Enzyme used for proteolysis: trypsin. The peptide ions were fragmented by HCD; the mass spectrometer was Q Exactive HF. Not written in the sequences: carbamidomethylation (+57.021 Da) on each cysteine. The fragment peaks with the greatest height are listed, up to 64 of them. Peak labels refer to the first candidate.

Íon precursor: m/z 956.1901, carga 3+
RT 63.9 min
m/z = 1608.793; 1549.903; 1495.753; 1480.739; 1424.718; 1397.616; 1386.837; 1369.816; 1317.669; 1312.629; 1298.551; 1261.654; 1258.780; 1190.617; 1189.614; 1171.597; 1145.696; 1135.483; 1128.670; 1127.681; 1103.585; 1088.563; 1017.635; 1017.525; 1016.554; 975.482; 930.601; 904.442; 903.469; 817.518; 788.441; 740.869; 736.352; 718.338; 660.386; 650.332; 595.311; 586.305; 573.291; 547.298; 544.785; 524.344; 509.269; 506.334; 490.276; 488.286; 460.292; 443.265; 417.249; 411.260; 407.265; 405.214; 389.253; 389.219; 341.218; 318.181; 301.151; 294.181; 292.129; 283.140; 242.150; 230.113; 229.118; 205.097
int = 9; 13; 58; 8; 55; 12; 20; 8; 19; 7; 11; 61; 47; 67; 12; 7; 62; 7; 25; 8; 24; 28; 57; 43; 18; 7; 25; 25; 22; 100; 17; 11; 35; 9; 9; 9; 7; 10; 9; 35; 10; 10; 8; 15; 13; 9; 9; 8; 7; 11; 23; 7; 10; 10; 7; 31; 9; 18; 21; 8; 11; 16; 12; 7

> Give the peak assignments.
{"y7": 817.518, "y10": 1145.696, "y9": 1017.635, "y11": 1258.780, "b9": 1017.525, "b6": 736.352, "b10": 1088.563, "y10-NH3": 1128.670, "b8": 904.442, "y8": 930.601, "y3": 407.265, "int QY": 292.129, "y12": 1386.837, "b12": 1317.669, "y2": 294.181, "int TQ": 230.113, "y4": 506.334, "y13": 1549.903, "b2": 229.118, "b11": 1189.614, "int PTLV": 411.260, "b13++": 740.869, "int QI": 242.150, "y3-H2O": 389.253, "int KYP": 389.219, "b11-H2O++": 586.305, "b10++": 544.785, "int PTLVL": 524.344, "b5": 573.291, "b12-H2O++": 650.332, "b14": 1608.793, "int ATQ": 301.151, "b6-H2O": 718.338, "b9++": 509.269, "y10-H2O": 1127.681, "y12-NH3": 1369.816, "int ATQ-H2O": 283.140, "b13": 1480.739, "b11++": 595.311, "int YQI": 405.214, "b11-H2O": 1171.597}

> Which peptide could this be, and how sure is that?
IDTDKYPAIATQYQIQSLPTLVLFK 99%
Likely co-fragmented peptide: FGLVAYASSLDQIGPFAR (2+), giving b2 205.097, b3 318.181, b4 417.249, b5 488.286, y4 490.276, y5 547.298, y6 660.386, y7 788.441, y8 903.469, y9 1016.554, y10 1103.585, y11 1190.617, y12 1261.654, y13 1424.718, y14 1495.753